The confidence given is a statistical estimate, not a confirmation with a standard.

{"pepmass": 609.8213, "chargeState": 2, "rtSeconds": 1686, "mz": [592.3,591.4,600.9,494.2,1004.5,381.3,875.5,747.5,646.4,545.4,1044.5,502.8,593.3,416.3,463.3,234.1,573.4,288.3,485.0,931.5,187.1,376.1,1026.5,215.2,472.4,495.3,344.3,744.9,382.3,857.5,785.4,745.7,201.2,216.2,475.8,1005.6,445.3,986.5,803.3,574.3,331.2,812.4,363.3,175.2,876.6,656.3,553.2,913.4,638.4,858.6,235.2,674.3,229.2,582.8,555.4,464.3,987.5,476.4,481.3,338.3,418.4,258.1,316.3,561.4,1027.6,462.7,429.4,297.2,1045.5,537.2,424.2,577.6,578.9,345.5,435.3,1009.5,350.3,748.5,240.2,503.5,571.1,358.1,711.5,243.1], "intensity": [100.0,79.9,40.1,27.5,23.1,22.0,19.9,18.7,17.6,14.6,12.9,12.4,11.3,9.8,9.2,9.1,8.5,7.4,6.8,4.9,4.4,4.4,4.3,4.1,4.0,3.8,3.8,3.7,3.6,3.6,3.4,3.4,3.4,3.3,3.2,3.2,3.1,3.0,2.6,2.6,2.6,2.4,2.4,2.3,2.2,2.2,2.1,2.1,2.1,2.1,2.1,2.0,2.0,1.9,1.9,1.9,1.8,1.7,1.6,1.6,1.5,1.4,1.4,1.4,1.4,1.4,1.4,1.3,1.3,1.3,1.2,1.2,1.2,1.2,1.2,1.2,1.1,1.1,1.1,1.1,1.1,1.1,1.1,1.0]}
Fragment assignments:
mz,ion
600.9,prec-H2O++
1004.5,y8
875.5,y7
747.5,y6
646.4,y5
545.4,y4
1044.5,b9
502.8,y8++
416.3,y3
573.4,b5
288.3,y2
931.5,b8
187.1,a2
215.2,b2
472.4,b4
344.3,b3
857.5,y7-H2O
785.4,b7-H2O
1005.6,y8 isotope
986.5,y8-H2O
803.3,b7
574.3,b5 isotope
175.2,y1
876.6,y7 isotope
913.4,b8-H2O
987.5,y8-H2O isotope
1045.5,b9 isotope
748.5,y6 isotope
Top candidate: TLEQTTEQIR, probability 99%
Modified residues: none
Theoretical neutral mass: 1217.6252 Da
Bond coverage: 8 of 9
Observed mass: 1217.628 Da
Stretches of unproven order: T1-L2

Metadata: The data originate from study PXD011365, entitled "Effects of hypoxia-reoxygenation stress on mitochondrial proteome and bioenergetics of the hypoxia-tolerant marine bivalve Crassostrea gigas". The sample derives from Magallana gigas. Conditions of this sample: material: gill mitochondria. The digesting enzyme was trypsin. These are CID spectra. Low-resolution MS/MS; allow 0.5 m/z on fragment masses.